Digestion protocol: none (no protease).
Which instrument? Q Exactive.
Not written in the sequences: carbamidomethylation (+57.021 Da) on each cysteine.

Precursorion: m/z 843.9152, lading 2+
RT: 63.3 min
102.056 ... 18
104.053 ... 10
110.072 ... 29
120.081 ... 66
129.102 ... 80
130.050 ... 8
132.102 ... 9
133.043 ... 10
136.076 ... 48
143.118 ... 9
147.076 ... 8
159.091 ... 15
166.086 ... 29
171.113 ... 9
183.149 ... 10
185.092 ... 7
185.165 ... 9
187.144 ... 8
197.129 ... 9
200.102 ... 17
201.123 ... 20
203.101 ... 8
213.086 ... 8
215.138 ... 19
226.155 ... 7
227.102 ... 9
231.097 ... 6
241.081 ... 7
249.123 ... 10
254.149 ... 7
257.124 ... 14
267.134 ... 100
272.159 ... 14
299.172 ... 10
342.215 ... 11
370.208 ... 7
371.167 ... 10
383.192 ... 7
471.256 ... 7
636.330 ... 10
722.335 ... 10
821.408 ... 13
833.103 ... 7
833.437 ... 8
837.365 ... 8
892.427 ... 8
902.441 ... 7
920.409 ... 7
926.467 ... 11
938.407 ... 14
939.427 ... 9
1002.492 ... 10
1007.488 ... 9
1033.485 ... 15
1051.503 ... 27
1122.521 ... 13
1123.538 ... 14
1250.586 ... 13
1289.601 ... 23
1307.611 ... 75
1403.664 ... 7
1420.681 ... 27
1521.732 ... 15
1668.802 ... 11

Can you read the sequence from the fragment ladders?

The precursor m/z of 843.9152 at charge 2+ translates to a neutral mass of 1685.816 Da.

From the C-terminus, the y series, with water plus one proton (19.018) as its origin:
y1 166.086: +147.068 = F
y2 267.134: +101.048 = T
y? 636.330: +369.196 = residues left unassigned
From: last y ion; to: whole peptide (MH+); difference: 1050.49 = residues left unassigned

b ions: N-terminus first, starting mass one proton (1.007):
b2 231.097: +230.090 = a gap, perhaps E + T, or M + V
b? 722.335: +491.238 = residues left unassigned
b? 837.365: +115.030 = D
b? 938.407: +101.042 = T
b? 1051.503: +113.096 = L/I
b? 1122.521: +71.018 = A
b? 1250.586: +128.065 = Q
b? 1307.611: +57.025 = G
b? 1420.681: +113.070 = L/I
b? 1521.732: +101.051 = T
(MH+ - H2O) less the final b ion: 147.08 = F

These steps get as far as <230.090><491.238>DTLAQGLTF, leaving the gaps open. Leu and Ile weigh the same, so both are written L.

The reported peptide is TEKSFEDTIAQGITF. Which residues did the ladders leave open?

230.090: TE, 230.090 by calculation
491.238: KSFE, 491.238 by calculation
Its calculated mass is 1685.815 Da, and the precursor gives 1685.816.

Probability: 0.99
Annotation: y2 (267.134); b12 (1307.611); Imm-F (120.081); y1 (166.086); b9 (1051.503); b13 (1420.681); b12-H2O (1289.601); internal TI (215.138); Imm-E (102.056); internal AQ (200.102); b9-H2O (1033.485); b14 (1521.732); internal GIT (272.159); internal AQG (257.124); b8 (938.407); b11 (1250.586); b10 (1122.521); y6 (636.330); internal QGI (299.172); b6 (722.335); y2-H2O (249.123); internal GI-CO (143.118); internal TI-H2O (197.129); internal GI (171.113); a2 (203.101); y8-NH3 (833.437); b7 (837.365); internal TI-CO (187.144); b2-H2O (213.086); internal IAQG (370.208); internal GIT-H2O (254.149); b13-NH3 (1403.664); b8-H2O (920.409); b2 (231.097)